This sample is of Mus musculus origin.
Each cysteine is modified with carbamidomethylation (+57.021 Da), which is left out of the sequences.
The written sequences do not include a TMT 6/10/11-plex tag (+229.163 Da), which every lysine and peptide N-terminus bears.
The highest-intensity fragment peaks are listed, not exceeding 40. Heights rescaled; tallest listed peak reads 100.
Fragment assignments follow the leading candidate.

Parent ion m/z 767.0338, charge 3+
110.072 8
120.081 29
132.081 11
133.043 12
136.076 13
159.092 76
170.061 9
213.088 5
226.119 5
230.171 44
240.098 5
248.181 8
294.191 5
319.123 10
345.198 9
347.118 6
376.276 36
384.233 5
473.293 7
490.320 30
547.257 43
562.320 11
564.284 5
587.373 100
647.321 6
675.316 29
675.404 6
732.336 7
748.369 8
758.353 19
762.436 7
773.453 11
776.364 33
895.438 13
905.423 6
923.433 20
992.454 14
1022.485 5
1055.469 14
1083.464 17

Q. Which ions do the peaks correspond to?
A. 376.28 y1, 490.32 y2, 587.37 y3, 294.19 y3^2, 773.45 y4, 345.20 b1, 547.26 b3, 675.32 b4, 776.36 b5, 923.43 b6, 1083.46 b7, 473.29 y2-NH3, 758.35 b5-H2O, 905.42 b6-H2O, 647.32 a4, 748.37 a5, 895.44 a6, 1055.47 a7, 319.12 int(CW-CO), 347.12 int(CW), 120.08 immonium F, 133.04 immonium C(cam), 159.09 immonium W, 230.17 intact tag

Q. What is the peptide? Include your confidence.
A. DSN[Deamidated]QTFCWEQWPNK (highly likely)

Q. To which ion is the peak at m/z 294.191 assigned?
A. m/z 294.191 is labelled y3^2, which refers to the last 3 residues (PNK), charge 2+.

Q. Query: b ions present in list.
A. b1, b3, b4, b5, b6 and b7.